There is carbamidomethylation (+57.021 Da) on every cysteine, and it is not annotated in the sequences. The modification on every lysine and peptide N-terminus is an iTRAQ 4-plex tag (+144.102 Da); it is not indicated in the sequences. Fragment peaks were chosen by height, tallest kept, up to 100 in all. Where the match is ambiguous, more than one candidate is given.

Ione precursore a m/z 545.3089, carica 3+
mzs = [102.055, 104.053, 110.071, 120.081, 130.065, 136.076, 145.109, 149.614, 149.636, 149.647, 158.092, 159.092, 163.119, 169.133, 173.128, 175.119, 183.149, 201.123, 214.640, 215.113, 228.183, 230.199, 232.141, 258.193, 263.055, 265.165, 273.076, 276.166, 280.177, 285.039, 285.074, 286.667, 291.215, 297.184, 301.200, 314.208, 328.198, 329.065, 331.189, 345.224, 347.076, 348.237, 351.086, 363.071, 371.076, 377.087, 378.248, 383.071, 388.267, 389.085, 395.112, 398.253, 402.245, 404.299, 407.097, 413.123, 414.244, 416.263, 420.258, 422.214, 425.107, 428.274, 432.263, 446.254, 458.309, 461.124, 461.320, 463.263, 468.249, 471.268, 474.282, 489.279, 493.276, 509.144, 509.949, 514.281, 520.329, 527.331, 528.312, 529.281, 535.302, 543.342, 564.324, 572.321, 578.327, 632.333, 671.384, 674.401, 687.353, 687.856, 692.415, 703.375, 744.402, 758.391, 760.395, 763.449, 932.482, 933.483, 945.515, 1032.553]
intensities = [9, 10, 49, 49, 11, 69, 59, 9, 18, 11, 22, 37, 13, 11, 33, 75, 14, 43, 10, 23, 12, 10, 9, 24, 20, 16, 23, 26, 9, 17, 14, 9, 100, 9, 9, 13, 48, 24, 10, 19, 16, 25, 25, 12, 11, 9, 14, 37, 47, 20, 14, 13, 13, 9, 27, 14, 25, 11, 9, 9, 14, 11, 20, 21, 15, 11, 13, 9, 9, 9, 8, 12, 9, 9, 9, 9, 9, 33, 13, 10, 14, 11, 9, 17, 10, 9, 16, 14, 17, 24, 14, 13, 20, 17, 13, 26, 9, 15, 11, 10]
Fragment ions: 110.071: immonium H, 120.081: immonium F, 145.109: tag ion, 214.640: y2++, 230.199: a1, 258.193: b1, 286.667: y4++, 291.215: y1, 345.224: b2, 428.274: y2, 458.309: b3, 527.331: b4-H2O, 572.321: y4, 674.401: b5-H2O, 687.353: y5, 692.415: b5, 758.391: y6, 763.449: b6
Best hit: LSLSFALADGSHK (confidence 0.99)
Chemical formula: C68[13C]6H120N18[15N]2O21; Calculated mass: 1632.9079 Da; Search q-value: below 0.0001; Protein's organism: Mus musculus; Stretches of unproven order: S4-F5, G10-S11

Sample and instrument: The sample originates from Mus musculus. Experimental condition: material: sperm; itraq mix: Cmtm4 knockout and wild type. Digested with trypsin. Which instrument? Q Exactive.